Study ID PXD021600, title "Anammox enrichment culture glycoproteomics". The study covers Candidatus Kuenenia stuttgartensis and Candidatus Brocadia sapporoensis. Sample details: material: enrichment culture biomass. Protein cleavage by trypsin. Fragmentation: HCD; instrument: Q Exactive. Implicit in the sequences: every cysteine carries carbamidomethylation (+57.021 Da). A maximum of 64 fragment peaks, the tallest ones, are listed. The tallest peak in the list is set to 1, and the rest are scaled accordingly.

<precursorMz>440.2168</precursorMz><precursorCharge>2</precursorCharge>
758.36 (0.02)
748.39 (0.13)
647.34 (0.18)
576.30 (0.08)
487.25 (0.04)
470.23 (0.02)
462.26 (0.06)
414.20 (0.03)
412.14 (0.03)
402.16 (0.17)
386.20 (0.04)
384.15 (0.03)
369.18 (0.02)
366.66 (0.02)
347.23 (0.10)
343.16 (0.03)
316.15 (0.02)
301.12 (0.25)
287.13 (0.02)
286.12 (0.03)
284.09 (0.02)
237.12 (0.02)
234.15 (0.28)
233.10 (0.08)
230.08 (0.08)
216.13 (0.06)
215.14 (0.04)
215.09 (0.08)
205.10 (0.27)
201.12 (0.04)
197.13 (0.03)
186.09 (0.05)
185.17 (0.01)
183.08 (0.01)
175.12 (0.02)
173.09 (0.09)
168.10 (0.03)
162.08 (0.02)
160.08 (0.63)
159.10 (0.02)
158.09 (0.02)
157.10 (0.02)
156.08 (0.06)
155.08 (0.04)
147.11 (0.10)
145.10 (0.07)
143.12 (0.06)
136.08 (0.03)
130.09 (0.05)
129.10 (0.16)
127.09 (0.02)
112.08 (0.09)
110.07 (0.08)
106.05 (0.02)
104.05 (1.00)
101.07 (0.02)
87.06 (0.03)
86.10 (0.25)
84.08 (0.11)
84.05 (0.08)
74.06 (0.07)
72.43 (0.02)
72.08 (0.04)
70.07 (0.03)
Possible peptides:
1. MTANDISK, 0.99
Mods: none
Monoisotopic mass: 878.4168 Da
Explained intensity: 72%
Cleavages seen: 7 of 7
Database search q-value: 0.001
From protein: Chaperone protein DnaK (hsp70, Q1Q6N6)
Taxon: Kuenenia stuttgartiensis
Order not shown by the fragments: none
Ions assigned: 74.06 immonium T, 84.08 immonium K-17, 86.10 immonium L/I, 87.06 immonium N, 104.05 immonium M, 129.10 y(1)-18, 130.09 y(1)-17, 145.10 TA-28 internal, 147.11 y(1), 155.08 TA-18 internal, 158.09 AN-28 internal, 173.09 TA internal, 186.09 AN internal, 201.12 IS internal, 205.10 a(2), 215.09 b(2)-18, 216.13 y(2)-18, 230.08 ND internal, 233.10 b(2), 234.15 y(2), 286.12 b(3)-18, 287.13 TAN internal, 301.12 AND internal, 316.15 DIS internal, 343.16 NDI internal, 347.23 y(3), 402.16 TAND internal, 414.20 ANDI internal, 462.26 y(4), 576.30 y(5), 647.34 y(6), 748.39 y(7)